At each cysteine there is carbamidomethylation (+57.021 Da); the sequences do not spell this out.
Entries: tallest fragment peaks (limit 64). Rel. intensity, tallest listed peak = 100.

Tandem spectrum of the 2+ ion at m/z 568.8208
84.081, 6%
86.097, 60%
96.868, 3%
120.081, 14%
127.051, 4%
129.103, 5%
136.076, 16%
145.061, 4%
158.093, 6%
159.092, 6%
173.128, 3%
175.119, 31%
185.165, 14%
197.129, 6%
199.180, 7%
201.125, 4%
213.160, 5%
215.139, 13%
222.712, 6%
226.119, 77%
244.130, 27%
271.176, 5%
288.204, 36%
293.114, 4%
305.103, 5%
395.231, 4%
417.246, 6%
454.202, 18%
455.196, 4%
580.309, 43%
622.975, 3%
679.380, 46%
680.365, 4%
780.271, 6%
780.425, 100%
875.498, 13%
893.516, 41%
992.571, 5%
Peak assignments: imm. L/I (86.097), b_2-H2O (127.051), imm. Y (136.076), b_2 (145.061), y_1-NH3 (158.093), int. TV-CO (173.128), y_1 (175.119), int. VL-CO (185.165), int. LT-H2O (197.129), int. TV (201.125), int. VL (213.160), int. LT (215.139), b_3-H2O (226.119), b_3 (244.130), y_2-NH3 (271.176), y_2 (288.204), int. YE (293.114), y_3 (417.246), y_4 (580.309), y_5 (679.380), y_6 (780.425), y_7-H2O (875.498), y_7 (893.516), y_8 (992.571)
Candidate sequences:
1. GSVLTVYELR: almost certain
PTMs: none
Elemental formula: C51H85N13O16
Calculated monoisotopic mass: 1135.6237 Da
Precursor error: +2.9 ppm
Bonds covered: 8 of 9
Source protein: ESCRT-II complex subunit VPS25 (SMACR_06323, A0A8S9A217)
Protein positions: 179-188
Taxon: Sordaria macrospora

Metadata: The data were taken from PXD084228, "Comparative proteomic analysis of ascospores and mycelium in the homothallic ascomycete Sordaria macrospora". The sample comes from Sordaria macrospora. The sample: genotype: wild type; medium: SWG medium. The sample was digested using trypsin. The measurements used Q Exactive HF as the mass spectrometer and HCD for fragmentation.